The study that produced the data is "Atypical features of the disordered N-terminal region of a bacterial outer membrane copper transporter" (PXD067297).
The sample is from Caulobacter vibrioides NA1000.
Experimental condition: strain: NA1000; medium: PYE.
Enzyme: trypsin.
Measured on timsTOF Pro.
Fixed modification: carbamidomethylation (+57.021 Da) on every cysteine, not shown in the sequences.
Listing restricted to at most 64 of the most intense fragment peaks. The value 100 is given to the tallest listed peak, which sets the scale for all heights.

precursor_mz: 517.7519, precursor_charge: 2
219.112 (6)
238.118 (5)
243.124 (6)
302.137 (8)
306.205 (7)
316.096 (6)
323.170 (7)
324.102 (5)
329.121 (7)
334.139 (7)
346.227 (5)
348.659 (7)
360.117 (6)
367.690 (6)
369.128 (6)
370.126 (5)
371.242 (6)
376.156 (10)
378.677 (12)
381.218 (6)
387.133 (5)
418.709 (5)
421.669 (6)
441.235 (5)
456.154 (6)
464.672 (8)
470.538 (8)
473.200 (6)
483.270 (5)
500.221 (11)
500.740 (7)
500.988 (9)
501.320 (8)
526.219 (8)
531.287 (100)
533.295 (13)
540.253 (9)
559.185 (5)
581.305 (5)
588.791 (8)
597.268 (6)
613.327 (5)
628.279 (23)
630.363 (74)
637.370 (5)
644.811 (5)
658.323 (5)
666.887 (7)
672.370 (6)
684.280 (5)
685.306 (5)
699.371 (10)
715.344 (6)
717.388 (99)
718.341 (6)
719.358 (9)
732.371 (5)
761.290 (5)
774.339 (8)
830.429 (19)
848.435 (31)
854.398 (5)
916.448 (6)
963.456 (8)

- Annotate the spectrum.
  531.287 → y5
630.363 → y6
717.388 → y7
848.435 → y8
963.456 → y9
613.327 → y6-NH3
699.371 → y7-H2O
387.133 → b4-H2O

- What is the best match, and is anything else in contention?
  ADMSVDAGLR
Conf.: 99%

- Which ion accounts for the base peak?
  m/z: 531.287 | Ion: y5 | Description: the last 5 residues (DAGLR), charge 1+

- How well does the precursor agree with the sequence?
  The error is +2.9 ppm relative to the theoretical m/z of 517.7504.

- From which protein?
  Uncharacterized protein CC_3663 (CC_3663, Q9A2A3), residues 17 to 26.

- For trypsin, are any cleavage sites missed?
  There are none.